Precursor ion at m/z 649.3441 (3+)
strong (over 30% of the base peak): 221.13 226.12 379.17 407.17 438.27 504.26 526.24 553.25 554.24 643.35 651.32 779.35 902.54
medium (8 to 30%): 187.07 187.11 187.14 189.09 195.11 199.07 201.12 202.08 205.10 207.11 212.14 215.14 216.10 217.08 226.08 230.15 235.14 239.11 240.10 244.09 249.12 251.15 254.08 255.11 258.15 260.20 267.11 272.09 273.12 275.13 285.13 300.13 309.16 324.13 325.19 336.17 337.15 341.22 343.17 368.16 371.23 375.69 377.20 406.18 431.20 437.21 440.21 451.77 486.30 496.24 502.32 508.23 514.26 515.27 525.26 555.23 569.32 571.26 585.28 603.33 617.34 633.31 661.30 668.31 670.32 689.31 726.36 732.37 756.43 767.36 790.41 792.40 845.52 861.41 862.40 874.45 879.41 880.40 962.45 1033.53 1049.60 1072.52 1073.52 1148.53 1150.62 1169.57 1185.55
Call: QGTHFPQTFGGGTKLEIK
P(correct): 0.90
Calculated monoisotopic mass: 1945.0058 Da | Mass error: +2.4 ppm | Share of listed intensity explained: 30% | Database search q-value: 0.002 | Precursor neutral mass: 1945.010 Da
Ion assignments:
m/z 260.20: y2
m/z 502.32: y4
m/z 845.52: y8
m/z 902.54: y9
m/z 451.77: y9(2+)
m/z 1049.60: y10
m/z 571.26: b5
m/z 668.31: b6
m/z 371.23: y3-H2O
m/z 406.18: b4-H2O
m/z 407.17: b4-NH3
m/z 553.25: b5-H2O
m/z 554.24: b5-NH3
m/z 779.35: b7-NH3
m/z 879.41: b8-H2O
m/z 880.40: b8-NH3
m/z 440.21: b8-H2O(2+)
m/z 643.35: precursor-H2O(3+)
m/z 216.10: GGT internal
m/z 273.12: GGGT internal

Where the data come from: The digestion used trypsin. Data were collected with HCD fragmentation on Q Exactive.